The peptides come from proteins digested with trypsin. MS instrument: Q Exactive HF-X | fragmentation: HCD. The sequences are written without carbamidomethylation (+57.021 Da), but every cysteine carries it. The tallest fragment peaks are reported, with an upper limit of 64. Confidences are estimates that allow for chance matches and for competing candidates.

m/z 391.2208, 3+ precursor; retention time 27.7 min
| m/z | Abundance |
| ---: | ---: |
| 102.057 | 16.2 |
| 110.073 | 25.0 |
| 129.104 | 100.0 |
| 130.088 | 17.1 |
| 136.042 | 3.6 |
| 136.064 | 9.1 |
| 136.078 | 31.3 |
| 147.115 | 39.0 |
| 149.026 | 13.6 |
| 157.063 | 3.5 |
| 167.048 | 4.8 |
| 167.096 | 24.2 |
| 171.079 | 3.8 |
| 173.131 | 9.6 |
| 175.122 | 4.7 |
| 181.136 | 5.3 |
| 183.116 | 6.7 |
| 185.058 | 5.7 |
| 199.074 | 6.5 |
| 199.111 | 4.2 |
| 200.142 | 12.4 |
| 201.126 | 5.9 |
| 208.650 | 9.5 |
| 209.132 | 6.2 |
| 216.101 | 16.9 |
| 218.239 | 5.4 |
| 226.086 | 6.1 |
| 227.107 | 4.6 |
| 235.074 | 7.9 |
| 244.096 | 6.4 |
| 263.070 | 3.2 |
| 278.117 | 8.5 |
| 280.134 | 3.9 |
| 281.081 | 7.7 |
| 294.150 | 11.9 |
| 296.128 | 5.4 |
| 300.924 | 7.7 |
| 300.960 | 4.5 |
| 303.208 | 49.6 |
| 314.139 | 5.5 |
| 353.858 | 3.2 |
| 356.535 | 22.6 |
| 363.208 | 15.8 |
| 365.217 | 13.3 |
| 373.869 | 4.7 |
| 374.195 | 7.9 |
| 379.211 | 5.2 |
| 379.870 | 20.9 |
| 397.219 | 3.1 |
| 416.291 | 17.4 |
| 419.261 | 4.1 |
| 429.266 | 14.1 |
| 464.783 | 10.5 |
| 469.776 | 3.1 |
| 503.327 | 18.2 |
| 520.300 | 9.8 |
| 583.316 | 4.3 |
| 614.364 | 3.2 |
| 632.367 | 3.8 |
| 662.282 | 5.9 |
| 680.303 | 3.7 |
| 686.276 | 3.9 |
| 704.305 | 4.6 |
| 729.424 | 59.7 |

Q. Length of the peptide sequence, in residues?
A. Residues: 11.

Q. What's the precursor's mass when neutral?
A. Take the m/z, subtract 1.00728, multiply what remains by 3, and you get 1170.641 Da.

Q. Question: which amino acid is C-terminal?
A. The residue is lysine (K).

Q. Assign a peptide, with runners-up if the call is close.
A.
1. NEAKPESLGVK (99%)

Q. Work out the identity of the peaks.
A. 102.06 imm(E), 129.10 y1-H2O, 130.09 y1-NH3, 147.12 y1, 208.65 y4++, 216.10 a2, 226.09 b2-H2O, 244.10 b2, 296.13 internal-PES-H2O, 303.21 y3, 314.14 internal-PES, 365.22 y7++, 416.29 y4, 429.27 y8++, 464.78 y9++, 503.33 y5, 520.30 y10-H2O++, 583.32 internal-PESLGV, 614.36 y6-H2O, 632.37 y6, 729.42 y7